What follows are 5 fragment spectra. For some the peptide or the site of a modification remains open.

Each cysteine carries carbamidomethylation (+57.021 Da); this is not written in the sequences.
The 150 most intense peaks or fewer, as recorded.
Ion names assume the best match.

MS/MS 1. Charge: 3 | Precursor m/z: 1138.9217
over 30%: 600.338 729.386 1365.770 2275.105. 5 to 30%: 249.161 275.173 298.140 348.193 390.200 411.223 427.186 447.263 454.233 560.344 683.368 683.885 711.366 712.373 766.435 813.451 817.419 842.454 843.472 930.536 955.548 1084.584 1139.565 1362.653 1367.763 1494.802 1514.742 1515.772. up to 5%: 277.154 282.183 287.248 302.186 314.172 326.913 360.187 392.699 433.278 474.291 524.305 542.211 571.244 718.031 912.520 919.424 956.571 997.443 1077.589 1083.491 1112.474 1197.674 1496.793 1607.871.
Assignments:
275.173 y2 +QK
390.200 y3 +D
600.338 y5 +PI
729.386 y6 +E
842.454 y7 +L
955.548 y8 +L
1084.584 y9 +E
1197.674 y10 +L
1365.770 y12 +PA
1494.802 y13 +E
1607.871 y14 +I
277.154 b2 +YI
348.193 b3 +A
560.344 b5 +IV
1077.589 b10
711.366 y6-18
930.536 b9-18
1362.653 b13-18
249.161 a2
282.183 int(PAL)
298.140 int(PEA)
314.172 int(AEI)
411.223 int(IEPA)
427.186 int(PEAE)
454.233 int(PIDQ)
524.305 int(PALEL)
712.373 y6-18 13C
Putative peptide: YIAIVSTTVETSDPEAEIEPALELLEPIDQK at M+1
Confidence: secure
Could also be: n/a
PTMs: none; Elemental formula: C152H245N33O55; Theoretical neutral mass: 3412.7389 Da; Bond coverage: 15 of 30; Source protein: Rab GDP dissociation inhibitor (gdi1, A2AR68); Neutral mass: 3413.743 Da (M+1 peak); Residues the ladder does not order: Y1-I2, I4-V5, S6-E10, T11-E17, P20-A21, P27-I28, Q30-K31

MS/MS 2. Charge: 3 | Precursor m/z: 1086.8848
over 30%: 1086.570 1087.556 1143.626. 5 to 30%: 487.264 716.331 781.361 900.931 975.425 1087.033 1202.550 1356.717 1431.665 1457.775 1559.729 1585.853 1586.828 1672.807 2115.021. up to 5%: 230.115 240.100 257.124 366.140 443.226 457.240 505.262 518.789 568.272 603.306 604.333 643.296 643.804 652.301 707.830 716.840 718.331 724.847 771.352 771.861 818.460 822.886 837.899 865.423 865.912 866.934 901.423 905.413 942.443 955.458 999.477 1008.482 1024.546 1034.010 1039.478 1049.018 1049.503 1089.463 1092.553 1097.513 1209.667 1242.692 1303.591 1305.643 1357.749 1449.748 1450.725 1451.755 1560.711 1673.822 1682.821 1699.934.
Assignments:
505.262 y4
604.333 y5 +V
818.460 y7 +TI
1143.626 y10 +PLD
1242.692 y11 +V
1356.717 y12 +N
1457.775 y13 +T
1585.853 y15 +GA
603.306 b5
718.331 b6 +D
975.425 b9 +GEA
1089.463 b11 +GG
1202.550 b12 +I
1303.591 b13 +T
652.301 b13(2+)
1431.665 b14 +Q
716.331 b14(2+)
1559.729 b15 +Q
1672.807 b16 +I
865.423 b17(2+) +G
900.931 b18(2+) +A
1008.482 b20(2+) +TN
2115.021 b21 +V
643.296 b13-18(2+)
707.830 b14-17(2+)
771.352 b15-18(2+)
771.861 b15-17(2+)
942.443 b19-18(2+)
999.477 b20-18(2+)
1049.018 b21-18(2+)
1049.503 b21-17(2+)
230.115 int(TQ)
257.124 int(QQ)
1673.822 b16 13C
Putative peptide: HTHVQDGEAGGITQQIGATNVPLDTIVEQTK at M+1
Confidence: secure
Could also be: n/a
PTMs: none; Elemental formula: C138H225N41O50; Theoretical neutral mass: 3256.6324 Da; Bond coverage: 17 of 30; Source protein: Eukaryotic translation initiation factor 5B (eif5b, A0A8M1QHW9); Neutral mass: 3257.633 Da (M+1 peak); Residues the ladder does not order: H1-Q5, G7-A9, P22-D24, T25-I26, E28-K31

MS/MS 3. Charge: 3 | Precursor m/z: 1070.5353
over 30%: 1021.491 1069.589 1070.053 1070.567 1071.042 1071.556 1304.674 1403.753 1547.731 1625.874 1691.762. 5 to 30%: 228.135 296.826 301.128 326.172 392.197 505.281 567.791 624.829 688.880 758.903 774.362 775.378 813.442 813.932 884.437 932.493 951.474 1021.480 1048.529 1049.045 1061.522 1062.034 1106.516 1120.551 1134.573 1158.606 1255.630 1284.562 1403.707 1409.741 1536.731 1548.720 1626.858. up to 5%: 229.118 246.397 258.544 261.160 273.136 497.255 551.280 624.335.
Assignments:
392.197 y3 +NMK
505.281 y4 +I
1120.551 y9
1547.731 y13
774.362 y13(2+)
1691.762 y15 +GS
301.128 b2 +HY
884.437 b7
1021.480 b8 +H
1134.573 b9 +I
567.791 b9(2+)
624.335 b10(2+) +L
1304.674 b11 +G
1403.753 b12 +V
758.903 b13(2+) +L
1158.606 b21(2+)
273.136 a2
228.135 int(LN)
229.118 int(LD)
Putative peptide: HYLDQLNHILGVLGSPSQDDLNCIINMK at M+2
Confidence: probable
Could also be: n/a
PTMs: only the fixed ones; Elemental formula: C139H223N39O44S2; Theoretical neutral mass: 3206.5853 Da; Bond coverage: 13 of 27; Source protein: Mitogen-activated protein kinase 3 isoform X1 (mapk3, A0AC58IIH5); Neutral mass: 3208.584 Da (M+2 peak); Residues the ladder does not order: H1-Y2, L3-N7, G14-S15, P16-D19, D20-L21, N22-I24, N26-K28

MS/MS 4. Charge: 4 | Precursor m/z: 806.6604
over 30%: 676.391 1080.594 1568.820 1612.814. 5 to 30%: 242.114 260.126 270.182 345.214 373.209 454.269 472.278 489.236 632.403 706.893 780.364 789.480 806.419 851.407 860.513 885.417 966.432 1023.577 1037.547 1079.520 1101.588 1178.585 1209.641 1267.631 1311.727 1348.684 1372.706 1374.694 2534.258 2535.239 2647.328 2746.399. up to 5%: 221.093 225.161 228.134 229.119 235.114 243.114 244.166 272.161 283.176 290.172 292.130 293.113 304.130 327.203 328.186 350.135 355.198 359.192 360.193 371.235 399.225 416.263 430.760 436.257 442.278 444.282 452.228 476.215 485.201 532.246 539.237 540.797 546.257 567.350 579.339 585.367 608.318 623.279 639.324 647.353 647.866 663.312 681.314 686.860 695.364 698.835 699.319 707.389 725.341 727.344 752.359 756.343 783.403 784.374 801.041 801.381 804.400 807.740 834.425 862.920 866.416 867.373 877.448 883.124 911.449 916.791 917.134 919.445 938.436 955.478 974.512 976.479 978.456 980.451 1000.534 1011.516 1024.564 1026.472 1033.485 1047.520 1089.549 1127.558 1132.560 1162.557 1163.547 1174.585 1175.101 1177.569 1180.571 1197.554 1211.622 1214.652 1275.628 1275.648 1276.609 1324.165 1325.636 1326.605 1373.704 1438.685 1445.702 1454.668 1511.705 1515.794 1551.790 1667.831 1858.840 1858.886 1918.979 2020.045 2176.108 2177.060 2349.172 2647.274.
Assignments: -
Putative peptide: no confident match
Neutral mass: 3222.612 Da

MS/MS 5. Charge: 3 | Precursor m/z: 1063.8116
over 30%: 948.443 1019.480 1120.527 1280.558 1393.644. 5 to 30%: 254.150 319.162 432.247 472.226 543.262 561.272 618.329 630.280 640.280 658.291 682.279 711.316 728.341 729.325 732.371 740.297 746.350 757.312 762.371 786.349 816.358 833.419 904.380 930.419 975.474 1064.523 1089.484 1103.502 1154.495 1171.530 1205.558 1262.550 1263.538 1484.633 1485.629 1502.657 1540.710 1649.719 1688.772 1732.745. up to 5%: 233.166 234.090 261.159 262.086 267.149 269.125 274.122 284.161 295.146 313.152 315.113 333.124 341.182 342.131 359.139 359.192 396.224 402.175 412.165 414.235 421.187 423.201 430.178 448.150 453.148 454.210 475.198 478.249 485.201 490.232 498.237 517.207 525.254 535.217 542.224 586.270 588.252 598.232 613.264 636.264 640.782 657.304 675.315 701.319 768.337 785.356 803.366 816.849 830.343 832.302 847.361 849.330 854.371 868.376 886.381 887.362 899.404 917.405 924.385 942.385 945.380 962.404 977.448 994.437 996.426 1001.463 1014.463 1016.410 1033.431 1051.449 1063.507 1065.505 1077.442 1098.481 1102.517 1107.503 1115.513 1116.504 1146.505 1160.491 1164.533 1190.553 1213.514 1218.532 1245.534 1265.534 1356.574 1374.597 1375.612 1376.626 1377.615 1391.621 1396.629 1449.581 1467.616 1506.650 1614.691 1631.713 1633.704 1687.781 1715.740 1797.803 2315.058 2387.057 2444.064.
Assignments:
319.162 y3 +DGK
432.247 y4 +L
618.329 y5 +W
732.371 y6 +N
833.419 y7 +T
948.443 y8 +D
1019.480 y9 +A
1120.527 y10 +T
1280.558 y11 +C
1393.644 y12 +I
1540.710 y13 +F
1687.781 y14 +F
2387.057 y21
2444.064 y22 +G
359.192 b4
490.232 b5 +M
561.272 b6 +A
675.315 b7 +N
746.350 b8 +A
803.366 b9 +G
1014.463 b11 +PN
1115.513 b12 +T
1374.597 b15 +N(+0.98)GS
1502.657 b16 +Q
1649.719 b17 +F
414.235 y4-18
930.419 y8-18
1001.463 y9-18
1102.517 y10-18
1103.502 y10-17
1262.550 y11-18
1263.538 y11-17
1376.626 y12-17
254.150 b3-18
341.182 b4-18
472.226 b5-18
543.262 b6-18
657.304 b7-18
658.291 b7-17
728.341 b8-18
729.325 b8-17
785.356 b9-18
786.349 b9-17
1098.481 b12-17
1213.514 b13-17
1356.574 b15-18
1484.633 b16-18
1631.713 b17-18
233.166 int(FI-28)
234.090 int(CT-28)
261.159 int(FI)
262.086 int(CT)
267.149 int(FF-28)
269.125 int(GPN)
274.122 int(IC)
295.146 int(FF)
313.152 int(PNT)
315.113 int(CTA-18)
333.124 int(CTA)
402.175 int(TNW)
423.201 int(QFF)
448.150 int(CTAD)
485.201 int(PNTN(+0.98)G)
517.207 int(DTNW)
1485.629 b16-18 13C
1688.772 y14 13C
Putative peptide: GTLSMANAGPNTN(+0.98)GSQFFICTADTNWLDGK
Confidence: probable
Could also be: n/a
PTMs: deamidation on N13; Elemental formula: C136H205N37O48S2; Theoretical neutral mass: 3188.4179 Da; Error: -1.5 ppm; Bond coverage: 21 of 29; Source protein: Peptidyl-prolyl cis-trans isomerase (ppiab, Q6PC53); Neutral mass: 3188.413 Da; Residues the ladder does not order: G1-S4, P10-N11, N13-S15, D28-K30

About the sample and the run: The sample was sourced from Danio rerio. Proteolysis was carried out with trypsin. Mass spectrometer: Q Exactive HF. Multiply charged fragments may be listed at their singly charged m/z, since the data were charge-deconvoluted.